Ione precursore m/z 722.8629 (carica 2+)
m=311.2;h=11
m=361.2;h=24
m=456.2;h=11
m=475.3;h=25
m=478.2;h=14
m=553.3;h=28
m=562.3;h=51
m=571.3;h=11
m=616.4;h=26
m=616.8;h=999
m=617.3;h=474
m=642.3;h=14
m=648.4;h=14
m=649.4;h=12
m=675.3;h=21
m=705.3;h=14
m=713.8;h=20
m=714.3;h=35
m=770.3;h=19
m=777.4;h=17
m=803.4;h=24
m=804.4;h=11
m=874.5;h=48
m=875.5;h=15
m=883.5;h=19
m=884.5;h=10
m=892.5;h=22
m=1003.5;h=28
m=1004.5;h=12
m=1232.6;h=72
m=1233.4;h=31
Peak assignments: y4 (478.2), y8 (892.5), y11 (1232.6), y11²⁺ (616.8), b5 (553.3), y8-H2O (874.5), precursor-H2O²⁺ (713.8), y11+i (1233.4)
Likeliest peptide: VIPGWDEGIATMR - fairly confident, 90%
Mods: none | Monoisotopic mass: 1443.7180 Da | Precursor error: -4.7 ppm | Matched intensity: 58% | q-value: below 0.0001 | Source protein: peptidylprolyl isomerase (AB1Y20_012516, A0AB34IKX2) | Position in protein: 103-115 | Protein's organism: Prymnesium parvum | Measured neutral mass: 1443.711 Da

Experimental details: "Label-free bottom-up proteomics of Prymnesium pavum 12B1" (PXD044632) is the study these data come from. The biological source of the sample is Prymnesium parvum. Sample details: strain: 12B1; material: lyophilized cell pellet; extract: tryptic peptides (urea/SDS lysate). Proteins were digested with trypsin. Data were collected with CID fragmentation on Orbitrap Fusion. Fragment tolerance: 0.5 m/z.